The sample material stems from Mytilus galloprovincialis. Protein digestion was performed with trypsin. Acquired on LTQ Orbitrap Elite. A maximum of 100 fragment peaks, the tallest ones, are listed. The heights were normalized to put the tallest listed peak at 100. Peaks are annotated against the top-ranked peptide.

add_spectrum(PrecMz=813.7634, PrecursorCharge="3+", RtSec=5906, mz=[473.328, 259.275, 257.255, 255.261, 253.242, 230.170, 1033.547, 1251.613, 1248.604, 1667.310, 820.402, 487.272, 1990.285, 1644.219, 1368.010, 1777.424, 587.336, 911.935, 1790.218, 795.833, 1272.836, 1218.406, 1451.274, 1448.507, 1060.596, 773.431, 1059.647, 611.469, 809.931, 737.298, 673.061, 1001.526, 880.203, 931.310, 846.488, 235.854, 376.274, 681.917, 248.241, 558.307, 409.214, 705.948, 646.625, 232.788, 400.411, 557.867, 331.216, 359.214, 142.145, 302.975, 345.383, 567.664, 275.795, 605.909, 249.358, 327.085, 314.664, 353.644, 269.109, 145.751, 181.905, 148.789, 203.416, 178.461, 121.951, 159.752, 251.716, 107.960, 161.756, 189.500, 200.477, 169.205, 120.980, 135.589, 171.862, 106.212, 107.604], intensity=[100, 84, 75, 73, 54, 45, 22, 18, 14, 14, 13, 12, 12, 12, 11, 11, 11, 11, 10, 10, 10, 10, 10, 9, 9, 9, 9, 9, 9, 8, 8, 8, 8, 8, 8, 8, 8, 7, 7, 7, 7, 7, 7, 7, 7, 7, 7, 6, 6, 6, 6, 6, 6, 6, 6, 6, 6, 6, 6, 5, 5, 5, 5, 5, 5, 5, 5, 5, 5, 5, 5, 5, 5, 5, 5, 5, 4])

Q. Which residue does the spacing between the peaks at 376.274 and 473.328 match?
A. It works out to 97.054, which fits proline (P) (residue mass 97.053).

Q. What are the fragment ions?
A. 376.27 = y1, 473.33 = y2, 773.43 = y5, 1033.55 = y7, 359.21 = b1, 487.27 = b2, 558.31 = b3, 820.40 = b5, 331.22 = a1, 230.17 = intact tag

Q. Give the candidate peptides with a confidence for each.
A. [TMT6plex]-EQAFDK[TMT6plex]NDPYANDPK[TMT6plex] (99%)